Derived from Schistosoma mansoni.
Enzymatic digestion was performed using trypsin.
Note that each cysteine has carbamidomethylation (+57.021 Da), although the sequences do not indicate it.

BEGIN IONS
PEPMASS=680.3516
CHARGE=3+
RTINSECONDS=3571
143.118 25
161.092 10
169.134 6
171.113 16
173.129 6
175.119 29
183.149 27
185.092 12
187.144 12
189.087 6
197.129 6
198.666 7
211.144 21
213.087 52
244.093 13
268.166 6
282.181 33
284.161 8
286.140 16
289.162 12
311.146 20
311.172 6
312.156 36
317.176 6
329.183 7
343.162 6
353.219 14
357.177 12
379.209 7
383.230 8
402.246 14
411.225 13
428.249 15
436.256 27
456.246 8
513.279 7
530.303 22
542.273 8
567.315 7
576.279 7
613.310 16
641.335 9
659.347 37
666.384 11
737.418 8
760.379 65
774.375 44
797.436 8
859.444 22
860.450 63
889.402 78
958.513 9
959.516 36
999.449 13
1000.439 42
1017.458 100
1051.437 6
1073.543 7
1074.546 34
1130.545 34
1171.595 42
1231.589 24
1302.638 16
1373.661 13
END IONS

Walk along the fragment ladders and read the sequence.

Precursor (3+) at m/z 680.3516: neutral mass 2038.033 Da.

The y series is read from the C-terminus and starts from water plus a proton (19.018):
y1 175.119: +156.101 = R
y2 289.162: +114.043 = N
y3 402.246: +113.084 = L/I
y4 530.303: +128.057 = Q
y5 659.347: +129.044 = E
y6 774.375: +115.028 = D
y7 889.402: +115.027 = D
y8 1017.458: +128.056 = Q
y9 1130.545: +113.087 = L/I
y10 1231.589: +101.044 = T
y11 1302.638: +71.049 = A
y12 1373.661: +71.023 = A
MH+ minus the last y ion: 665.38 = a stretch of undetermined residues

Reading the b ions from the N-terminus, with a proton (1.007) as the start:
b2 171.113: +170.106 = a gap, perhaps A + V, or G + L/I
b3 286.140: +115.027 = D
b4 343.162: +57.022 = G
b5 456.246: +113.084 = L/I
b7 666.384: +210.138 = a gap, perhaps L/I + P
b8 737.418: +71.034 = A

Result: (170.106 Da)DGL(210.138 Da)AATLQDDEQLNR, incomplete where a mass is shown. Leu and Ile weigh the same, so both are written L.

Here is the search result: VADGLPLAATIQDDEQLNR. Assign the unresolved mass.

VA weighs 170.106, for the gap of 170.106.
PL weighs 210.137, for the gap of 210.138.
The whole peptide comes to 2038.033 Da, against 2038.033 measured.

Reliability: 0.99
Fragment ions: 1017.458 [y_8], 889.402 [y_7], 774.375 [y_6], 1000.439 [y_8-NH3], 659.347 [y_5], 1130.545 [y_9], 282.181 [internal PLA], 175.119 [y_1], 183.149 [internal LP-CO], 143.118 [a_2], 1231.589 [y_10], 530.303 [y_4], 211.144 [internal LP], 171.113 [b_2], 286.140 [b_3], 1302.638 [y_11], 428.249 [a_5], 353.219 [internal PLAA], 402.246 [y_3], 999.449 [y_8-H2O], 244.093 [internal QD], 1373.661 [y_12], 357.177 [internal IQD], 289.162 [y_2], 666.384 [b_7], 641.335 [y_5-H2O], 456.246 [b_5], 737.418 [b_8], 513.279 [y_4-NH3], 343.162 [b_4], 268.166 [internal GLP]